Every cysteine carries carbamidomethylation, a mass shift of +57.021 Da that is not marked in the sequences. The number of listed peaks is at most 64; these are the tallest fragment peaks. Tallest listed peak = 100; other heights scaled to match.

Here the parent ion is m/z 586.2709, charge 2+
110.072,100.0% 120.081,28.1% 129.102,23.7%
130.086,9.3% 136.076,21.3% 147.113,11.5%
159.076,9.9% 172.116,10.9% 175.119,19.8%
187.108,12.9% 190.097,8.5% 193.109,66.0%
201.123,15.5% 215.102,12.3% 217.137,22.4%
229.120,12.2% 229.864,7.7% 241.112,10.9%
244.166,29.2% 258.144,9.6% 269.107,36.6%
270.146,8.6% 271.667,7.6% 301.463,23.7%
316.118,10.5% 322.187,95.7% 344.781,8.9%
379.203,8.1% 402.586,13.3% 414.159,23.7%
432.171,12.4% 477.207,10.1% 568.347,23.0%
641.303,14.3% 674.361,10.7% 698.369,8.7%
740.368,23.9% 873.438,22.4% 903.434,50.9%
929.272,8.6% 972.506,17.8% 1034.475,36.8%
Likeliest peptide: HMYVFGDFR
Probability correct: 99%
Modifications: none
Chemical formula: C55H74N14O13S
Error: -0.7 ppm
Matched intensity: 53%
Cleavages seen: 6 of 8
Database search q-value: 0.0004
Precursor neutral mass: 1170.527 Da
What each peak is: 110.072 = imm. H, 120.081 = imm. F, 136.076 = imm. Y, 175.119 = y1, 241.112 = a2, 269.107 = b2, 322.187 = y2, 414.159 = b3-H2O, 432.171 = b3, 477.207 = y4-NH3, 641.303 = y5, 740.368 = y6, 903.434 = y7, 1034.475 = y8

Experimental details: The sample was obtained from Sus scrofa domesticus. Proteolysis was carried out with trypsin. Data were collected with HCD fragmentation on Q Exactive HF.